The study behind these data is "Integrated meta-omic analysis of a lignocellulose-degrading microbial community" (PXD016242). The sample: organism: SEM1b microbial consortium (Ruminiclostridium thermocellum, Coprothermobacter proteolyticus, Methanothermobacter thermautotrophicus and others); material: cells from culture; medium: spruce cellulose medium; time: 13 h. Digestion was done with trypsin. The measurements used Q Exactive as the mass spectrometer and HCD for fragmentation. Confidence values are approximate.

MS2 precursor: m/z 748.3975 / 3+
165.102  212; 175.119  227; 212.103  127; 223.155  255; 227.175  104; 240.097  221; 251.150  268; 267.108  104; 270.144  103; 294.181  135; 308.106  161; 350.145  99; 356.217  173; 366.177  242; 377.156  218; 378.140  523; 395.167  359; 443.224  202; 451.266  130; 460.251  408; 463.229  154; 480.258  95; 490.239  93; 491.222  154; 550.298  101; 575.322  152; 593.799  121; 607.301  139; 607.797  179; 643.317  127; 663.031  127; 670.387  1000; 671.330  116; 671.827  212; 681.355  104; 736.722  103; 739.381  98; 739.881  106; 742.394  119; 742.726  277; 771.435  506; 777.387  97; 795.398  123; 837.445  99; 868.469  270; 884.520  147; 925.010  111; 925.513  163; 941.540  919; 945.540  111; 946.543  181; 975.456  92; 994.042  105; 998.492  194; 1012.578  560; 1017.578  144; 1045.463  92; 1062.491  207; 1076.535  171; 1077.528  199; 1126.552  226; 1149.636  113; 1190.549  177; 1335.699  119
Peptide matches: {"QEHISSLIADHAGLTPIPSTR": "99%"}
Modified residues: none
Molecular formula: C97H159N29O32
Monoisotopic mass: 2242.1706 Da
Mass error: +0.0 ppm
Bonds covered: 12 of 20
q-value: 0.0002
Residues the ladder does not order: Q1-H3, S5-L7, A9-D10, P16-I17, P18-T20
Ion assignments: 175.119 y1, 460.251 y4, 670.387 y6, 771.435 y7, 884.520 y8, 941.540 y9, 1012.578 y10, 1149.636 y11, 575.322 y11²⁺, 1335.699 y13, 868.469 y17²⁺, 925.010 y18²⁺, 395.167 b3, 795.398 b7, 443.224 y4-NH3, 240.097 b2-H2O, 377.156 b3-H2O, 378.140 b3-NH3, 490.239 b4-H2O, 491.222 b4-NH3, 777.387 b7-H2O, 1076.535 b10-H2O, 1077.528 b10-NH3, 607.301 b11-H2O²⁺, 607.797 b11-NH3²⁺, 643.317 b12-NH3²⁺, 671.330 b13-H2O²⁺, 671.827 b13-NH3²⁺, 742.394 prec-H2O³⁺, 742.726 prec-NH3³⁺, 223.155 internal-HI-CO, 227.175 internal-LI, 251.150 internal-HI, 267.108 internal-EH, 925.513 y18²⁺ 13C
Apparently also in the isolation window: FC[+57.0215]QSFM[+15.9949]TELYR/2 at m/z 749.33, with 308.106 b2, 451.266 y3, 681.355 y5, 975.456 y7, 1062.491 y8, 1190.549 y9